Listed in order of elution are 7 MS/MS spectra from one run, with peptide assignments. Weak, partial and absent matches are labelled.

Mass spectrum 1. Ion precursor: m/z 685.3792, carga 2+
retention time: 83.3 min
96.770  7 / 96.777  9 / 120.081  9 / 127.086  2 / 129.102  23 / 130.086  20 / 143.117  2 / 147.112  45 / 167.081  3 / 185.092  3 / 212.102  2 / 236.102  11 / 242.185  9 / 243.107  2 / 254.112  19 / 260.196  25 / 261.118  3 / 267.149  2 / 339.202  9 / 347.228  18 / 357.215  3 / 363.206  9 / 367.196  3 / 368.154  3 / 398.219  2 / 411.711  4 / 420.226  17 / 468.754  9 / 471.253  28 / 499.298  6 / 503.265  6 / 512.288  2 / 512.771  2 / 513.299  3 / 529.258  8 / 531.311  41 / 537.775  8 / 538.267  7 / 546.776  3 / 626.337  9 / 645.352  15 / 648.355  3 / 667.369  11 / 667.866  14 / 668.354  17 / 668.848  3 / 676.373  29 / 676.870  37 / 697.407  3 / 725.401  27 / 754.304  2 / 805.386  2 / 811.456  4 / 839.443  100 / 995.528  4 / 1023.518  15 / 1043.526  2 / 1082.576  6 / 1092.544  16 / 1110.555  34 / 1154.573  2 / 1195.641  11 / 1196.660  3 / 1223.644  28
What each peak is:
- 147.112: y1
- 260.196: y2
- 347.228: y3
- 531.311: y5
- 645.352: y6
- 512.288: b4
- 626.337: b5
- 725.401: b6
- 363.206: b6^2+
- 839.443: b7
- 420.226: b7^2+
- 468.754: b8^2+
- 1023.518: b9
- 1110.555: b10
- 1223.644: b11
- 129.102: y1-H2O
- 130.086: y1-NH3
- 242.185: y2-H2O
- 513.299: y5-H2O
- 411.711: b7-NH3^2+
- 503.265: b9-H2O^2+
- 1092.544: b10-H2O
- 546.776: b10-H2O^2+
- 697.407: a6
- 995.528: a9
- 1195.641: a11
- 676.373: prec-H2O^2+
- 676.870: prec-NH3^2+
- 167.081: int(PS-H2O)
- 185.092: int(PS)
- 212.102: int(NP)
- 243.107: int(QN)
Best match: [Carbamidomethyl]-RIGQNVNPSSIK 0.55
Precursor neutral mass: 1368.744 Da

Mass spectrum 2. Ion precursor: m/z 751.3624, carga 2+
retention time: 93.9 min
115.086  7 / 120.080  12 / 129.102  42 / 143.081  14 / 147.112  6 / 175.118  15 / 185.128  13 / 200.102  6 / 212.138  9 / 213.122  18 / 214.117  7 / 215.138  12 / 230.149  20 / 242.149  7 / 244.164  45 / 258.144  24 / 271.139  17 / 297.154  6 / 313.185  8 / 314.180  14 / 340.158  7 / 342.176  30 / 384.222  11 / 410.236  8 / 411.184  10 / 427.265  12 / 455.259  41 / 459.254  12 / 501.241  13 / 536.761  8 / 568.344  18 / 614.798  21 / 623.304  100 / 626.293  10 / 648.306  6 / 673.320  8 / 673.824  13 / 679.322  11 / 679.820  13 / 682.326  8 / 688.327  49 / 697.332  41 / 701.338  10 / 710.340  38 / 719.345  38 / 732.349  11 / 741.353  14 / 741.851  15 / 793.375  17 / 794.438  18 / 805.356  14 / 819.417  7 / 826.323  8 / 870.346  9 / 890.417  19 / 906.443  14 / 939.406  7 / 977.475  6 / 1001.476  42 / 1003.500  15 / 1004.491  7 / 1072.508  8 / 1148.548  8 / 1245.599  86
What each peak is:
- 175.118: y1
- 805.356: y7
- 1001.476: y9
- 501.241: y9^2+
- 1072.508: y10
- 536.761: y10^2+
- 411.184: b4-H2O
- 215.138: a2
- 741.851: prec-H2O^2+
Best match: ELADAPVGYSGHER with an M+1 precursor 0.55
Precursor neutral mass: 1500.710 Da (M+1 peak)

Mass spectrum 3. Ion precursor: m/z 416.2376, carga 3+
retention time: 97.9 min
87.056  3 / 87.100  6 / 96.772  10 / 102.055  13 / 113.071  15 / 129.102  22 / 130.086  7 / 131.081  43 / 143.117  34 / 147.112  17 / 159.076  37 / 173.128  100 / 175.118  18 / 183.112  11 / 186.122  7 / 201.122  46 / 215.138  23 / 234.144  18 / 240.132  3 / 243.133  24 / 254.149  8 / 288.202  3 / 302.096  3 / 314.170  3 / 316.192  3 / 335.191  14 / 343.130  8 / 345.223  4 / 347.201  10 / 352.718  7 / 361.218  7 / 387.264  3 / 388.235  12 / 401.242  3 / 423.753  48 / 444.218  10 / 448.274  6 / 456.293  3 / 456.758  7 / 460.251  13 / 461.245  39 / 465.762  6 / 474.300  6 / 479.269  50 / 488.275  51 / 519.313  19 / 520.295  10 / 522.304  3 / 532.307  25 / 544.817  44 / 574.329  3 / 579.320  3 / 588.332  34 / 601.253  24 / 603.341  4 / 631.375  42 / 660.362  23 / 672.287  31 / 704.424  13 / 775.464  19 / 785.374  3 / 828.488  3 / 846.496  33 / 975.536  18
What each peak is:
- 147.112: y1
- 234.144: y2
- 335.191: y3
- 448.274: y4
- 519.313: y5
- 704.424: y6
- 352.718: y6^2+
- 775.464: y7
- 388.235: y7^2+
- 846.496: y8
- 423.753: y8^2+
- 975.536: y9
- 488.275: y9^2+
- 544.817: y10^2+
- 588.332: y11^2+
- 159.076: b2
- 456.758: b9^2+
- 129.102: y1-H2O
- 130.086: y1-NH3
- 828.488: y8-H2O
- 479.269: y9-H2O^2+
- 579.320: y11-H2O^2+
- 254.149: b3-H2O
- 131.081: a2
- 173.128: int(SL-CO)
- 183.112: int(SL-H2O)
- 201.122: int(SL)
- 215.138: int(LT)
- 243.133: int(LE)
- 314.170: int(LEA)
- 102.055: immonium E
Best match: ASLEAAK[Carbamidomethyl]ALTSK 0.90
Chemical formula: C53H95N15O19
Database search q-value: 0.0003
Precursor neutral mass: 1245.691 Da
Stretches of unproven order: none

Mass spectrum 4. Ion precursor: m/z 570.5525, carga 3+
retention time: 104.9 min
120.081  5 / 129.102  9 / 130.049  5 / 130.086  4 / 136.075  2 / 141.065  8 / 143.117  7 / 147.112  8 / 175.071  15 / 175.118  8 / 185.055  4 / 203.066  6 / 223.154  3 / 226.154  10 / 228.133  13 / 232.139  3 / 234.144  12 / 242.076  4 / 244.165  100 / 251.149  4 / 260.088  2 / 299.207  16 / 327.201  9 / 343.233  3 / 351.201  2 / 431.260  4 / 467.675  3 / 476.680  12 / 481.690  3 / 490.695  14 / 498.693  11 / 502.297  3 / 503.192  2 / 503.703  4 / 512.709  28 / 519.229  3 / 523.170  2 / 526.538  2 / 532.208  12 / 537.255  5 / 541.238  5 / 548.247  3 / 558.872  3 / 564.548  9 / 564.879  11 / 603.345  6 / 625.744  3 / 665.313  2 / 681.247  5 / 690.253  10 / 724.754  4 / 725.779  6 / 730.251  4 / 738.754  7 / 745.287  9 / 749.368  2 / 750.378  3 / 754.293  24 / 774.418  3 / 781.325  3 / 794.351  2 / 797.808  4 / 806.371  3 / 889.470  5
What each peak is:
- 147.112: y1
- 234.144: y2
- 665.313: y6
- 794.351: y7
- 625.744: y11^2+
- 725.779: y13^2+
- 754.293: y14^2+
- 797.808: y15^2+
- 532.208: y15^3+
- 203.066: b2
- 260.088: b3
- 129.102: y1-H2O
- 130.086: y1-NH3
- 745.287: y14-H2O^2+
- 185.055: b2-H2O
- 242.076: b3-H2O
- 175.071: a2
- 564.548: prec-H2O^3+
- 564.879: prec-NH3^3+
- 120.081: immonium F
Best match: DSGAEAEFAEQSSESK and a calcium ion in place of two protons (+37.947 Da), position not fixed by the fragments 0.90
Precursor neutral mass: 1708.636 Da

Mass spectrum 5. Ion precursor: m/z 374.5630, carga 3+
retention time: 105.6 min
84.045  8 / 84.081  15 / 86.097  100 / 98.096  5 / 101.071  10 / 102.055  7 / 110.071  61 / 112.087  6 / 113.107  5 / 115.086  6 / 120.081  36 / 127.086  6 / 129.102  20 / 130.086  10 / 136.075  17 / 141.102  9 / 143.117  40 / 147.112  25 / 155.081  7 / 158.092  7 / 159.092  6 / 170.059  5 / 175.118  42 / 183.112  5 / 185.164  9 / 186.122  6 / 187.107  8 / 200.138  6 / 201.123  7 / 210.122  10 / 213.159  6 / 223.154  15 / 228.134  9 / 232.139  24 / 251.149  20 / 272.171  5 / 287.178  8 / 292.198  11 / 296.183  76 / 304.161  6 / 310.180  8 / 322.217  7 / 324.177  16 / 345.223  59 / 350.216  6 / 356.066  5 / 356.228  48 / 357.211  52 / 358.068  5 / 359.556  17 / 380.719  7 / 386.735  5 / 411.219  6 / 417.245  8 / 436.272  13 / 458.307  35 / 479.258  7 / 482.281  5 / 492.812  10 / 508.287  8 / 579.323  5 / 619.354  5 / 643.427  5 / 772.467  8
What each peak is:
- 175.118: y1
- 232.139: y2
- 345.223: y3
- 458.307: y4
- 643.427: y5
- 322.217: y5^2+
- 772.467: y6
- 386.735: y6^2+
- 436.272: y7^2+
- 492.812: y8^2+
- 251.149: b2
- 350.216: b3
- 479.258: b4
- 158.092: y1-NH3
- 324.177: b5-NH3^2+
- 380.719: b6-NH3^2+
- 223.154: a2
- 185.164: int(LV-CO)
- 213.159: int(LV)
- 84.045: immonium E-H2O
- 86.097: immonium L/I
- 102.055: immonium E
- 110.071: immonium H
- 112.087: immonium R-NH3
Best match: HLVEK[Carbamidomethyl]LLGR 0.90
Chemical formula: C50H88N16O13
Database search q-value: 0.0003
Precursor neutral mass: 1120.667 Da
Stretches of unproven order: none

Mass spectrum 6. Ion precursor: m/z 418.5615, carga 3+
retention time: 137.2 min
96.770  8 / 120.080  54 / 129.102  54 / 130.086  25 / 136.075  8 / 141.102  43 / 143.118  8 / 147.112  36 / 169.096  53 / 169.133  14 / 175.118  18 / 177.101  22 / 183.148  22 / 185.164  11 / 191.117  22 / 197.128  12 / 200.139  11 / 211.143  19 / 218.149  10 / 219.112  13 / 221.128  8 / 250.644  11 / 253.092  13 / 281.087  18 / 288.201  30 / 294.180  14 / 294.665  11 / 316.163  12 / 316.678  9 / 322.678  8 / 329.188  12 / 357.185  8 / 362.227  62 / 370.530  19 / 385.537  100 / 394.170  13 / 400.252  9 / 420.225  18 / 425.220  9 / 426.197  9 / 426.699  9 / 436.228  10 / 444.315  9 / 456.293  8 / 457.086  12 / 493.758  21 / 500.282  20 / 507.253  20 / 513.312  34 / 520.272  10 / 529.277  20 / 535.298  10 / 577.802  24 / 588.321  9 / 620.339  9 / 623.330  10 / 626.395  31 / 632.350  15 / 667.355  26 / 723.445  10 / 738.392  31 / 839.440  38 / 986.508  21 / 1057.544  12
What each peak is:
- 147.112: y1
- 294.180: y2
- 425.220: y3
- 667.355: y5
- 738.392: y6
- 839.440: y7
- 420.225: y7^2+
- 986.508: y8
- 493.758: y8^2+
- 1057.544: y9
- 529.277: y9^2+
- 577.802: y10^2+
- 385.537: y10^3+
- 197.128: b2
- 129.102: y1-H2O
- 130.086: y1-NH3
- 520.272: y9-H2O^2+
- 169.133: a2
- 316.163: int(PAF)
- 120.080: immonium F
Best match: VPAFTAGK[Carbamidomethyl]MFK 0.70
Precursor neutral mass: 1252.663 Da

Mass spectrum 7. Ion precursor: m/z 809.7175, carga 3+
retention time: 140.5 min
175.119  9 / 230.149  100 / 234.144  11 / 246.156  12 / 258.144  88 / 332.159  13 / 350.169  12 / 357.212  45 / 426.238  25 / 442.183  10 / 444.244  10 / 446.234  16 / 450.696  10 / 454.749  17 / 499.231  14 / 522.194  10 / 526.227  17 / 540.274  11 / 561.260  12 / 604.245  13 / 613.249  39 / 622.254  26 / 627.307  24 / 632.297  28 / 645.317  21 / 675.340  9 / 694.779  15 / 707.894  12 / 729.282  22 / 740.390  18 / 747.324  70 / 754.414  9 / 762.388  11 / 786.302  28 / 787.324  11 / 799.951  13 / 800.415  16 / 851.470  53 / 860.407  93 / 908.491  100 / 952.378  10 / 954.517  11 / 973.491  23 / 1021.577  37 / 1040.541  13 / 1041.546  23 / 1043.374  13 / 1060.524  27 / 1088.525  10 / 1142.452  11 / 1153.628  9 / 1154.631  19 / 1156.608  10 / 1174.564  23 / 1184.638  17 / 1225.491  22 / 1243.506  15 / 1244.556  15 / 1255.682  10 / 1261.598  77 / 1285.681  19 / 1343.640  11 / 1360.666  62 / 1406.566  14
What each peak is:
- 754.414: y8
- 851.470: y9
- 426.238: y9^2+
- 908.491: y10
- 454.749: y10^2+
- 1021.577: y11
- 1184.638: y12
- 1285.681: y13
- 729.282: b7
- 786.302: b8
- 1043.374: b10
- 1142.452: b11
- 1243.506: b12
- 1406.566: b13
- 446.234: y10-NH3^2+
- 499.231: b5-H2O
- 1225.491: b12-H2O
Best match: M[Oxidation]AAQVD[Dehydrated]DGPC[Carbamidomethyl]VTYIGPGGSGHLVK 0.20; alternatively M[Oxidation]AAQVDD[Dehydrated]GPC[Carbamidomethyl]VTYIGPGGSGHLVK 0.20
The doubt is over which residue is modified.
Precursor neutral mass: 2426.131 Da

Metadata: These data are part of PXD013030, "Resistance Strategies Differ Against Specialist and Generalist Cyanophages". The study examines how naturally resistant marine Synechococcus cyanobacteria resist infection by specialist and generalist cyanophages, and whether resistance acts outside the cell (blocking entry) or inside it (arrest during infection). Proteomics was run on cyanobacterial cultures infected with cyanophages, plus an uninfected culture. Sample conditions: organism: Synechococcus; treatment: cyanophage infection. Cleaved with trypsin. Instrument: Q Exactive, HCD.